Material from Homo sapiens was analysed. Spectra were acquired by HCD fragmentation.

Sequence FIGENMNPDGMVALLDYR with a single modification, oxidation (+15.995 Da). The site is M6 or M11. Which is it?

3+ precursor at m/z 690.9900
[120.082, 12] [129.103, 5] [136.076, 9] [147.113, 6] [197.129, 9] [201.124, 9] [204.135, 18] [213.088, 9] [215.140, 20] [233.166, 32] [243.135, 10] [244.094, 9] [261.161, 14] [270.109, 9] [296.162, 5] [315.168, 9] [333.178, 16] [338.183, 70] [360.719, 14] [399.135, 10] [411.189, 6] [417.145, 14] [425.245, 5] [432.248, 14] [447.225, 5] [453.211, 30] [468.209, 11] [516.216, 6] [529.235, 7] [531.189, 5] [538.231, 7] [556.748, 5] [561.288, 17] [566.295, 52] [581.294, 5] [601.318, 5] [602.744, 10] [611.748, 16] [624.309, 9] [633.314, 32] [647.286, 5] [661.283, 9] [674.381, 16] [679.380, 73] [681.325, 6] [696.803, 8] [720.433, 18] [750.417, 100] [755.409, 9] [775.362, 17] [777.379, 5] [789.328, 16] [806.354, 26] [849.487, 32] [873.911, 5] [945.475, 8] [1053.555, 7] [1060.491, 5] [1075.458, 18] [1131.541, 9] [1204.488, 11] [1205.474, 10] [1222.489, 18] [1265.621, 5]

Result: site M11, FIGENMNPDGM(ox)VALLDYR. y11^2 at 633.314, b7 at 806.354 and b10 at 1075.458 will fit M11 but will not fit M6.

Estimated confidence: 90%
Fragment annotation:
y6 750.42
y5 679.38
y2 338.18
y4 566.30
y11^2 633.31
a2 233.17
y7 849.49
y3 453.21
b7 806.35
b11 1222.49
b10 1075.46
b7-17 789.33
b2 261.16
int(PDGM(ox)) 417.15
immonium F 120.08
b11-18 1204.49
b11-17 1205.47
y11-18^2 624.31
immonium Y 136.08
int(EN) 244.09
int(PD) 213.09
int(PDG) 270.11
y12-18^2 681.33
int(PDGM(ox)V) 516.22
y11 1265.62
y11-64^2 601.32
y7^2 425.25
b4 447.23